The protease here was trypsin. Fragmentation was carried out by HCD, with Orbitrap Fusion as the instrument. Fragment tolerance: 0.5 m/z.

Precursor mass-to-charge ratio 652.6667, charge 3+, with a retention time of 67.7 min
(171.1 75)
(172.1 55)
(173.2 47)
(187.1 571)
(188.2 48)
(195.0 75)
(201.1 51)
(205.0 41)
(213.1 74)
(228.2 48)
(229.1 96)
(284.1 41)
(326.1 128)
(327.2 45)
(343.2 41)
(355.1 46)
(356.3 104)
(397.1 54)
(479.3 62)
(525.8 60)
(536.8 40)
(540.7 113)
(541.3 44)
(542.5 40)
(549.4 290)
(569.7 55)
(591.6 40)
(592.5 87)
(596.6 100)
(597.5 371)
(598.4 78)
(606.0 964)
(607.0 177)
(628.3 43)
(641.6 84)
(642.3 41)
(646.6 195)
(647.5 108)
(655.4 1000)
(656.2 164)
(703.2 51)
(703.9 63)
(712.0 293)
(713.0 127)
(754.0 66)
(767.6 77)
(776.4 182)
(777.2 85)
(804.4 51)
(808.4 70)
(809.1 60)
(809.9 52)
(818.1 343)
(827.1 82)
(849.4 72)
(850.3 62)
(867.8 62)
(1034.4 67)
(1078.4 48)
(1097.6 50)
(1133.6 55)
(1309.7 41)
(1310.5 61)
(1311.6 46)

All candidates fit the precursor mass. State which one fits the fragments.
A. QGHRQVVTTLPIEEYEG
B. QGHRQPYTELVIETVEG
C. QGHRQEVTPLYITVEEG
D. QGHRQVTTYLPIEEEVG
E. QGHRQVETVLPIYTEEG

QGHRQPYTELVIETVEG, candidate B.

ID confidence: very high, 99%
Peak labels: y2-H2O = 187.1 | y2 = 205.0 | b4 = 479.3 | b9-NH3(2+) or b9-H2O(2+) = 540.7 | b9(2+) = 549.4 | b10(2+) = 606.0 | b11(2+) = 655.4 | b12(2+) = 712.0 | b13(2+) = 776.4 | b14(2+) = 827.1 | b7-H2O = 849.4 | b9 = 1097.6 | b11 = 1309.7